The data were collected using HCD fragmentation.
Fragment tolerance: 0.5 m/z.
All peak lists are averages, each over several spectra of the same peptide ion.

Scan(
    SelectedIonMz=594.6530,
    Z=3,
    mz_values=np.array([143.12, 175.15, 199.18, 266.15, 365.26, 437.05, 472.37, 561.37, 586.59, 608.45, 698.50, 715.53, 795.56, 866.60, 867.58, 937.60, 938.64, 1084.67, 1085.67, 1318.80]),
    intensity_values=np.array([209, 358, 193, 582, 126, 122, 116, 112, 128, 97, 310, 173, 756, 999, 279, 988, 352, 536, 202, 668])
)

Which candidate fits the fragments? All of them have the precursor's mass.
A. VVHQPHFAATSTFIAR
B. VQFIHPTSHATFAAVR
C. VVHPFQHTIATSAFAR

It is A, VVHQPHFAATSTFIAR. Matching b and y ions: 9 for A, 2 for B and 4 for C.

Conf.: almost certain
Interpreted peaks: 175.15 y1 +R, 795.56 y7, 866.60 y8 +A, 937.60 y9 +A, 1084.67 y10 +F, 1318.80 y12 +PH, 199.18 b2 +VV, 561.37 b5 +HQP, 698.50 b6 +H, 867.58 y8 M+1, 938.64 y9 M+1, 1085.67 y10 M+1